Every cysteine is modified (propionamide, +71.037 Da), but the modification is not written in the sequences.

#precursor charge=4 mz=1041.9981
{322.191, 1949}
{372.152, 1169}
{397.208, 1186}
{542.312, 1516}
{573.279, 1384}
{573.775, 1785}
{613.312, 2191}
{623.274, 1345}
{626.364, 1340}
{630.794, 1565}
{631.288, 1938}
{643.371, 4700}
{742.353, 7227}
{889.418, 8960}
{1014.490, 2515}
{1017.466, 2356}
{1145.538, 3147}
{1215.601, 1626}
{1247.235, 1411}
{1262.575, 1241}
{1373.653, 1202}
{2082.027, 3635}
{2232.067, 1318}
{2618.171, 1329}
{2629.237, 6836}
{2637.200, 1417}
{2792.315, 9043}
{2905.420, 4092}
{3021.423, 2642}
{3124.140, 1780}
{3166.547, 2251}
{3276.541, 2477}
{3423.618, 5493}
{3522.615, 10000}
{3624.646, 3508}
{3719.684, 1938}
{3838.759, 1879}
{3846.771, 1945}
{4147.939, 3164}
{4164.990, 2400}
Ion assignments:
322.19,y2 +FR
613.31,y4 +QY
742.35,y5 +E
889.42,y6 +F
1017.47,y7 +Q
1145.54,y8 +Q
573.28,y8++
630.79,y9++ +D
1373.65,y10 +I
3522.62,y29
542.31,b5
643.37,b6 +T
2629.24,b24
2792.32,b25 +Y
2905.42,b26 +I
3276.54,b29 +DQQ
3423.62,b30 +F
4164.99,p
372.15,internal-DQQ
397.21,internal-PVAE
Interpretation: LTIVDTPGFGDAVNNTECWKPVAEYIDQQFEQYFR
How sure: highly likely
Formula: C189H274N46O59S
Calculated mass: 4163.9575 Da
Precursor error: +1.4 ppm
Explained intensity: 66%
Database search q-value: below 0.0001
Source protein: Septin-4 (SEPTIN4, O43236)
Protein's organism: Homo sapiens
Observed mass: 4163.963 Da
Residues whose order the peaks leave open: L1-D5, P7-E24, Q32-Y33, F34-R35

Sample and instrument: The sample material stems from Homo sapiens. The sample: material: cerebral cortex; clinical group: Alzheimer disease; extract: sarkosyl-insoluble fraction. The digesting enzyme was trypsin. Instrument for these spectra: timsTOF Pro.